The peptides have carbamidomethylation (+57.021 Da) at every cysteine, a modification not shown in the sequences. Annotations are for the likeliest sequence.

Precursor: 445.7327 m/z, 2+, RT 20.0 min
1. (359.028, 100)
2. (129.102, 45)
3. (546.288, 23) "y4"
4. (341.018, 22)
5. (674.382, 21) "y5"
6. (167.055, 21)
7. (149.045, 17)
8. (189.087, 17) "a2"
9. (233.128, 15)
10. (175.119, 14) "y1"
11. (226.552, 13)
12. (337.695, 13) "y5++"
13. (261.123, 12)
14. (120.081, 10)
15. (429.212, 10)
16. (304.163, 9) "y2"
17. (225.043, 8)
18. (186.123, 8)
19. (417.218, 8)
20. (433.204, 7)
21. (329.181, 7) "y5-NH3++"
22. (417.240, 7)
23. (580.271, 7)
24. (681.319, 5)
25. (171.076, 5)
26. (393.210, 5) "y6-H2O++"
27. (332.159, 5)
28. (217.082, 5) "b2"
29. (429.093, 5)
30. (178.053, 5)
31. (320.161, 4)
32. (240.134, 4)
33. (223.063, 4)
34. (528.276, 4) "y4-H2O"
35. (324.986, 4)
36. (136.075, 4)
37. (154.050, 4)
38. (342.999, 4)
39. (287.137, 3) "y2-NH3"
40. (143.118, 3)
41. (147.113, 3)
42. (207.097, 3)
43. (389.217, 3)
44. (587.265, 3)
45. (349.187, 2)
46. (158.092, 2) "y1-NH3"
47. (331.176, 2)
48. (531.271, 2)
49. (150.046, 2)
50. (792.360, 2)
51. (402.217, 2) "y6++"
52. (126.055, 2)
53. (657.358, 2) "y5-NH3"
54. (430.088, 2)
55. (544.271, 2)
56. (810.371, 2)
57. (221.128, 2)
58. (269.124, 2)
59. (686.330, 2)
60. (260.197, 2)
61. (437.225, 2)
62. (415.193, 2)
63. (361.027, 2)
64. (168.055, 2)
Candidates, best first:
1. SEKELER: 0.99
PTMs: none; Molecular formula: C36H63N11O15; Calculated mass: 889.4505 Da; Precursor mass error: +0.4 ppm; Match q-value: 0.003; Species: Fervidobacterium pennivorans; Termini: one end was not made by the enzyme

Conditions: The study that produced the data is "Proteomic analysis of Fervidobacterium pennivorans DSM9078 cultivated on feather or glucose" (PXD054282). The biological material was derived from Fervidobacterium pennivorans DSM 9078. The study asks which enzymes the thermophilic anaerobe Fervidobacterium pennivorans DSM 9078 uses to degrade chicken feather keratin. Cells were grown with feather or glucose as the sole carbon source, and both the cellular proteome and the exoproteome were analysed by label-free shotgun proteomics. Conditions of this sample: strain: DSM 9078; genome: CP003260. For digestion, trypsin was used. Acquired on Orbitrap Exploris 480.